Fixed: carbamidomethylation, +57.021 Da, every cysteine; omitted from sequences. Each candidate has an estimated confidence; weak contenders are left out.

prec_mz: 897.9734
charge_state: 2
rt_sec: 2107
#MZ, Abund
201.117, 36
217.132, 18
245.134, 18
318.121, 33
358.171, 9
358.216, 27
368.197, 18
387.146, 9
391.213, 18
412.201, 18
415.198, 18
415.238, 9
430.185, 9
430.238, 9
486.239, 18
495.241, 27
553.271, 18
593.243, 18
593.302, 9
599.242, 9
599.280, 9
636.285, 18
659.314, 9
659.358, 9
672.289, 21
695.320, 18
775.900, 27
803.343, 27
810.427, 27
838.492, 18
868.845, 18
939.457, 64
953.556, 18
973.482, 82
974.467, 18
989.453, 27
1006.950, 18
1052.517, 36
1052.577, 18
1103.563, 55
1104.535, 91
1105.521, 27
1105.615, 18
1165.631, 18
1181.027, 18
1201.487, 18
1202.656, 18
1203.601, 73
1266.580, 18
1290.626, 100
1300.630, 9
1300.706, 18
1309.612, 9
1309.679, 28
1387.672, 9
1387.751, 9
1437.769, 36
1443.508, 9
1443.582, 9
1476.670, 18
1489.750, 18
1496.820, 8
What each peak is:
ion	m/z
b_2	245.134
b_3	358.216
b_4	415.238
y_5	553.271
y_16++	775.900
b_9-H2O	838.492
y_9	939.457
y_10	1052.517
y_11	1165.631
y_13	1309.679
b_14-H2O	1387.751
ID: LMIGAGSLIESVAYASGR (fairly high, 90%)
Modified residues: none
Formula: C78H131N21O25S
Mass error: -1.3 ppm
Backbone bonds with an ion: 8 of 17
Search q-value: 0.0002
Residues the ladder does not order: L1-M2, G6-S7, E10-A13, Y14-R18

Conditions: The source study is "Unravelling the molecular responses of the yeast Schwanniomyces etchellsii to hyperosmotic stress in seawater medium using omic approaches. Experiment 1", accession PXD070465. Digestion: trypsin. Spectrometer: TripleTOF 6600+.